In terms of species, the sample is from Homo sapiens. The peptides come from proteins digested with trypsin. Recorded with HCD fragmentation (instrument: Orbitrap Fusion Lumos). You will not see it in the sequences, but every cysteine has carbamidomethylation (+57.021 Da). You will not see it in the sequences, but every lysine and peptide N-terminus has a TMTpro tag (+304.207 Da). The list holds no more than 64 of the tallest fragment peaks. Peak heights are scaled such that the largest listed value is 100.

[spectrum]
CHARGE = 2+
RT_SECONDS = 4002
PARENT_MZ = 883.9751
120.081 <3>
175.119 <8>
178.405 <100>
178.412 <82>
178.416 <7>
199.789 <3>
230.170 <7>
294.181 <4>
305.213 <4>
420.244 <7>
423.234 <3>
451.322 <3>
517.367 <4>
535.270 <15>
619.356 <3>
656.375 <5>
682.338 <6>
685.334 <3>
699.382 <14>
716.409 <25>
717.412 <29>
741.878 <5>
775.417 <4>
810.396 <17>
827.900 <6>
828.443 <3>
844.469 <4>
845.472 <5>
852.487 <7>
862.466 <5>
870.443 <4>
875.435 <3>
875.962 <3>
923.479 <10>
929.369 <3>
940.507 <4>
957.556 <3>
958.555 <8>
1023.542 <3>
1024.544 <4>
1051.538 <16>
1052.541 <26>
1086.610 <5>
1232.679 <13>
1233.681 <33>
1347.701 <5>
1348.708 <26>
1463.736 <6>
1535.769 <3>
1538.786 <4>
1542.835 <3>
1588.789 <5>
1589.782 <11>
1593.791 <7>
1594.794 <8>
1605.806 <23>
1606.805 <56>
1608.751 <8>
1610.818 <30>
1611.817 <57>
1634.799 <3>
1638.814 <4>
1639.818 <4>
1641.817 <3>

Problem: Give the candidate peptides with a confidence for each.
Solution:
  DDFQLQPPVTFR	99%

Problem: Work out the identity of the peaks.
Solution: y6 (716.41); b4 (810.40); b6 (1051.54); b2 (535.27); y6-17 (699.38); y10 (1232.68); b5 (923.48); y1 (175.12); b1 (420.24); b3 (682.34); y11 (1347.70); y7 (844.47); intact tag (305.21); a6 isotope (1024.54); y5 (619.36); a6 (1023.54); F immonium (120.08); y3 (423.23); y8 (957.56)

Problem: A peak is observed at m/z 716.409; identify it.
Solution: m/z 716.409: y6, the last 6 residues (PPVTFR), charge 1+.